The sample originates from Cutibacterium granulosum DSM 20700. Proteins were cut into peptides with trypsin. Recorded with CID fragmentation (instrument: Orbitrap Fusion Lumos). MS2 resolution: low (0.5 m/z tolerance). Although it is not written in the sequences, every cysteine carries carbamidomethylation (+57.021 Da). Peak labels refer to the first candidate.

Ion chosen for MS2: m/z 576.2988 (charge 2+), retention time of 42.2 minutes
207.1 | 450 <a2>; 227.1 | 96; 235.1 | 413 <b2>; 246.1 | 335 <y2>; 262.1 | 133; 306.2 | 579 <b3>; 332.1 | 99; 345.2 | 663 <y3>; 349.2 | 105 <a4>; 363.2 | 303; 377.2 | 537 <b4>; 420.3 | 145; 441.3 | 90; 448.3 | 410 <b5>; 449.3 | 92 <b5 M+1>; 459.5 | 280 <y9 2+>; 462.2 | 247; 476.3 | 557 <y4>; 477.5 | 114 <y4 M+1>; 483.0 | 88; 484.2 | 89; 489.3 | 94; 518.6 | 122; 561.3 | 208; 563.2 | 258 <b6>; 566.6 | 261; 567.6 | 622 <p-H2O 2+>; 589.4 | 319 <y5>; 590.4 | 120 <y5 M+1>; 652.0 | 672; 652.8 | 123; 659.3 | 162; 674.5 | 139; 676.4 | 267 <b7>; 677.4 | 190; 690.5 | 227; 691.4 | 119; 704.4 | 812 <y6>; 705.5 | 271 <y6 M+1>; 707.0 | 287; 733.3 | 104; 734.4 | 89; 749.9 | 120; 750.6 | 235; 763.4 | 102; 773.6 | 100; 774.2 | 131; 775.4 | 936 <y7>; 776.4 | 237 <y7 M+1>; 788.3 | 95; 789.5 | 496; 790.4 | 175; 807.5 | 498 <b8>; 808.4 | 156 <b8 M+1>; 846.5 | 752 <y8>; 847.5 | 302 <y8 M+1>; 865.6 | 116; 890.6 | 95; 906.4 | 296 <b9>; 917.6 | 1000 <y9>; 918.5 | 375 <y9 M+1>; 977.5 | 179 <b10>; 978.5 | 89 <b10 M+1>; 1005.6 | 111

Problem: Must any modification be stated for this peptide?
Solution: No, none to report.

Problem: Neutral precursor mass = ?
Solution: 1150.583 Da, which is the difference m/z − 1.00728 multiplied by 2.

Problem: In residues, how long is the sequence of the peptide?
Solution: Residue count: 11.

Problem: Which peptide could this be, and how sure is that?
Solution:
1) AYAAADLMVAR (0.99)